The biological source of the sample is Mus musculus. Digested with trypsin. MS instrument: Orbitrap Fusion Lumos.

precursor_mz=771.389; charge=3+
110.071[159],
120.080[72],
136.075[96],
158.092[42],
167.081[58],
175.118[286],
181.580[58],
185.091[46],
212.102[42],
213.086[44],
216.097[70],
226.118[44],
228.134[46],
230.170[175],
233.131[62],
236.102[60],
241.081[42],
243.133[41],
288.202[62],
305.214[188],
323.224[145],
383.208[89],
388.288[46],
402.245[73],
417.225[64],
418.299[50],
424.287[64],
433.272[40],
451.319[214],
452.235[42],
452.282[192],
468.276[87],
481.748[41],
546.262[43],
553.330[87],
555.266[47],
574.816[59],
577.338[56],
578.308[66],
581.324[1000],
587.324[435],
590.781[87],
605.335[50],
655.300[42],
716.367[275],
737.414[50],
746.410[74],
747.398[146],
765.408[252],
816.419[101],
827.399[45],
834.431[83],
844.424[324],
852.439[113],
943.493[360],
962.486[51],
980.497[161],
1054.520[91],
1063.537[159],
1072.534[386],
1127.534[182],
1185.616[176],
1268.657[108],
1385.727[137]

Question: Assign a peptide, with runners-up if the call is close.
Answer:
1. (tmtpro)-FEPSSQM(ox)IEVQEGQNLR	0.99

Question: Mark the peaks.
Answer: 175.12 y1, 288.20 y2, 402.25 y3, 587.32 y5, 716.37 y6, 844.42 y7, 943.49 y8, 1072.53 y9, 1185.62 y10, 452.28 b1, 581.32 b2, 765.41 b4, 852.44 b5, 980.50 b6, 1127.53 b7, 158.09 y1-NH3, 827.40 y7-NH3, 1054.52 y9-H2O, 1268.66 y11-CH4SO, 747.40 b4-H2O, 834.43 b5-H2O, 962.49 b6-H2O, 1063.54 b7-CH4SO, 424.29 a1, 553.33 a2, 737.41 a4, 167.08 internal PS-H2O, 185.09 internal PS, 216.10 internal SQ, 228.13 internal VQ, 243.13 internal IE, 120.08 immonium F, 305.21 cleaved tag

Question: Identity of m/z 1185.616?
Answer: You are looking at y10 at m/z 1185.616, which corresponds to the last 10 residues (IEVQEGQNLR), charge 1+.

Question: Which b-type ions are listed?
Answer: b1, b2, b4, b5, b6 and b7.